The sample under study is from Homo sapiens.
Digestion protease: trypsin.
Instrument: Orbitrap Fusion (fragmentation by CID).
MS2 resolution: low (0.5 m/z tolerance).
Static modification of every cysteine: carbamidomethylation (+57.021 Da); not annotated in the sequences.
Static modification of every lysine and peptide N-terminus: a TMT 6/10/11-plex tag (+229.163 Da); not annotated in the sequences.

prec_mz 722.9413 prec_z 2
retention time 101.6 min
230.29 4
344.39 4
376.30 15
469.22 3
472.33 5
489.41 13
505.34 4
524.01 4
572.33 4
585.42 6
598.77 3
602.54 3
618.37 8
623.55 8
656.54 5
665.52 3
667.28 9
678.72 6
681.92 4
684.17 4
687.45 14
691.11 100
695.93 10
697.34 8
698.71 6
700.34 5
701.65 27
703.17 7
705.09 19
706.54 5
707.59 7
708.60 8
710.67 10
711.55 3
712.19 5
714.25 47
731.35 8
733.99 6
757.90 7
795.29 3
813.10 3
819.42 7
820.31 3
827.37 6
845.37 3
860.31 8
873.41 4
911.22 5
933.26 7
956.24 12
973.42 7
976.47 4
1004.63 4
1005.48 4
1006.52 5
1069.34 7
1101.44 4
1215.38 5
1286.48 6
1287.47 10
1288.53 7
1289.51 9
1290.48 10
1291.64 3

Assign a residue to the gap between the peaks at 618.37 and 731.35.
The separation is 112.98, consistent with leucine or isoleucine (L/I) at residue mass 113.08.

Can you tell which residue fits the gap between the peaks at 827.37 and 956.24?
The gap is 128.87, which matches glutamate (E), residue mass 129.04.

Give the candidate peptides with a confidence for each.
NQLELELK
Estimated confidence: 99%
Alternative assignments: none

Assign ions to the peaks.
y(1) 376.30, y(2) 489.41, b(6) 956.24, b(4)-NH3 697.34, y(5) 860.31, y(4) 731.35, y(3) 618.37, y(6) 973.42, b(7) 1069.34, b(3) 585.42, b(5) 827.37, y(7) 1101.44

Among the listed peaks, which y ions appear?
y1, y2, y3, y4, y5, y6 and y7.

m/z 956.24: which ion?
The peak at m/z 956.24 comes from b(6), that is, the first 6 residues (NQLELE), charge 1+.

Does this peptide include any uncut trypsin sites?
It has none.

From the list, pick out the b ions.
b3, b5, b6 and b7.